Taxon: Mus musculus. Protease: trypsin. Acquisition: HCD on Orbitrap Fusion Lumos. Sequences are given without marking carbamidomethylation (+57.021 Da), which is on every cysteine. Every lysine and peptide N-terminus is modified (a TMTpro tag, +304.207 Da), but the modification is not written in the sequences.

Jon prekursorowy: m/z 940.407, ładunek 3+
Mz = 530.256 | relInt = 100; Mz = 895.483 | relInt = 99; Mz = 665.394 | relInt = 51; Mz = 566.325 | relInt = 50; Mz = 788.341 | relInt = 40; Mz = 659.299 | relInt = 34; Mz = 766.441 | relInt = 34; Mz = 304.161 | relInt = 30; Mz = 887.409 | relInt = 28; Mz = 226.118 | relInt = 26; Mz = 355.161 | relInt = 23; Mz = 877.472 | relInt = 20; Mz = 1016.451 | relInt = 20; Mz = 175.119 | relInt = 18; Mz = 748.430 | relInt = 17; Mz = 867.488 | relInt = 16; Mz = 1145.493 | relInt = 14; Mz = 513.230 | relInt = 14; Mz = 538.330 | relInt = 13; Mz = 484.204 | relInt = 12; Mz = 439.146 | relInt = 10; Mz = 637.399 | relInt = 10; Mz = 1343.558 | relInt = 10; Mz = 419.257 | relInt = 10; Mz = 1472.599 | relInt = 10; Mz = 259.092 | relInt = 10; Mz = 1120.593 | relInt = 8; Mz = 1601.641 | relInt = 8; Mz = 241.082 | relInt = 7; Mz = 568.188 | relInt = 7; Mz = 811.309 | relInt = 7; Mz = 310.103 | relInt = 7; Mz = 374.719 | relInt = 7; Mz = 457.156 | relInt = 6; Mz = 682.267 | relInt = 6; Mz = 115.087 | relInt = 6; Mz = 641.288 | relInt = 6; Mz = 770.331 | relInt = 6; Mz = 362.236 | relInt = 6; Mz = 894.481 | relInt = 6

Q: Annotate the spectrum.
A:
* 175.119 = y1
* 226.118 = internal-PQ
* 241.082 = internal-EE-H2O
* 259.092 = internal-EE
* 304.161 = y2
* 355.161 = internal-EPQ
* 362.236 = b1
* 419.257 = b2
* 484.204 = internal-EPQE
* 513.230 = y4-NH3
* 530.256 = y4
* 538.330 = a3
* 566.325 = b3
* 637.399 = a4
* 641.288 = y5-H2O
* 659.299 = y5
* 665.394 = b4
* 748.430 = b5-H2O
* 766.441 = b5
* 770.331 = y6-H2O
* 788.341 = y6
* 867.488 = a6
* 877.472 = b6-H2O
* 887.409 = y7
* 895.483 = b6
* 1016.451 = y8
* 1120.593 = b8
* 1145.493 = y9
* 1343.558 = y11-H3PO4
* 1472.599 = y12-H3PO4
* 1601.641 = y13-H3PO4

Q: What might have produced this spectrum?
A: GGFVTEPQEES[Phospho]EEEVEEPEER
Certainty: very high
Lower-ranked matches: -

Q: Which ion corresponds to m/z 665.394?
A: That's b4 at m/z 665.394, in other words the first 4 residues (GGFV), charge 1+.